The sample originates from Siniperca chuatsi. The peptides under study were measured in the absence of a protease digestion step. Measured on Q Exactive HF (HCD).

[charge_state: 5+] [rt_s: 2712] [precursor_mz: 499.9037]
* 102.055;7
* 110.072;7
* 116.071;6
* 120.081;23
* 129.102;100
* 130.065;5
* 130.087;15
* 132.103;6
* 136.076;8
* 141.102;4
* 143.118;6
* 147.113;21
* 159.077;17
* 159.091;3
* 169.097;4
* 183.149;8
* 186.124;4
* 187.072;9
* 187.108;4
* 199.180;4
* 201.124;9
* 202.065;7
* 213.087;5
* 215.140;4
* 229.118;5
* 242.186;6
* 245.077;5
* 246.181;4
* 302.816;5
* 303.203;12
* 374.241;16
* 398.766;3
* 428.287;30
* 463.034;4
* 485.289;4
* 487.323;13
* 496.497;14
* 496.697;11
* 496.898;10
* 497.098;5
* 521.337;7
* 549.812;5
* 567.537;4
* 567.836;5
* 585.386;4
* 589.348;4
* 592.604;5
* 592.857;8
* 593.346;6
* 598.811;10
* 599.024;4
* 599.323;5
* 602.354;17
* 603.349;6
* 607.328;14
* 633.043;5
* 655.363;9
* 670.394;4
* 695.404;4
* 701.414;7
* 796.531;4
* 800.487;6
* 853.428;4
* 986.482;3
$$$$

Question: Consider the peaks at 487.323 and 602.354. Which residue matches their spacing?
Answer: The gap amounts to 115.031; the matching residue is aspartate (D) at residue mass 115.027.

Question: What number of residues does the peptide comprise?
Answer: 23 residues in total.

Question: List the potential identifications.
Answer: KVGKADKEIEDLKIKVVDLAGVK
Posterior probability: 99%

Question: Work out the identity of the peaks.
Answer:
- 147.11: y1
- 246.18: y2
- 303.20: y3
- 374.24: y4
- 487.32: y5
- 602.35: y6
- 701.41: y7
- 800.49: y8
- 521.34: y10^2
- 585.39: y11^2
- 428.29: y12^3
- 485.29: b9^2
- 549.81: b10^2
- 607.33: b11^2
- 599.02: b16^3
- 670.39: b18^3
- 129.10: y1-18
- 130.09: y1-17
- 598.81: b11-17^2
- 496.50: precursor-17^5
- 102.06: imm. E
- 496.70: precursor-17^5 13C
- 496.90: precursor-17^5 13C2
- 497.10: precursor-17^5 13C3

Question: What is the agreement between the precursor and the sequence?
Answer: Theoretical m/z 499.9020; mass error +3.5 ppm.

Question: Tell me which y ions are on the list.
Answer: y1, y2, y3, y4, y5, y6, y7, y8, y10, y11 and y12.